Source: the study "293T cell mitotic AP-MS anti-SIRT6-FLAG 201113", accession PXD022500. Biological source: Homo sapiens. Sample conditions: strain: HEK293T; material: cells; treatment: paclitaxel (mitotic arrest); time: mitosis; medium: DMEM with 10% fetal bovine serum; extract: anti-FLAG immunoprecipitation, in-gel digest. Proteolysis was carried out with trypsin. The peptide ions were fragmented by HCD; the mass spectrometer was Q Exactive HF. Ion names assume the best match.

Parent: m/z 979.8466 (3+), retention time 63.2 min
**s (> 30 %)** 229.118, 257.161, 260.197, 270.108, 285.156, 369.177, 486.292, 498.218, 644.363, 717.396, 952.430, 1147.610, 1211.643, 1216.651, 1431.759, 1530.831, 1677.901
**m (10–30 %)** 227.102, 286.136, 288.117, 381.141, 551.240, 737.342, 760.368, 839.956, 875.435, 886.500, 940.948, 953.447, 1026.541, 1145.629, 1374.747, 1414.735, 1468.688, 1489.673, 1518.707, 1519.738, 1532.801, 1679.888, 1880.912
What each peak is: 486.292 (y4), 1431.759 (y13), 229.118 (b2), 1211.643 (y22^2+), 1530.831 (y14), 285.156 (GNL internal), 1677.901 (y15), 1147.610 (y10), 498.218 (b5-18), 369.177 (b4-18), 270.108 (EGT-18 internal), 644.363 (y6), 260.197 (y2), 1026.541 (y18^2+), 1374.747 (y12), 1414.735 (y13-17), 288.117 (EGT internal), 886.500 (y8), 227.102 (EP internal)
Rank 1: VEGTEPTTAFNLFVGNLNFNKSAPELK
Estimated confidence: 0.90
PTMs: none | Chemical formula: C133H205N33O42 | Calculated monoisotopic mass: 2936.4920 Da | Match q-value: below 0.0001 | From protein: Nucleolin (NCL, P19338) | Protein positions: 298-324 | Taxon: Homo sapiens | Precursor neutral mass: 2936.518 Da | Order not shown by the fragments: V1-E2, G3-E5, P6-A9, F10-L12, N16-L17, N18-F19, N20-K21, S22-A23, P24-E25, L26-K27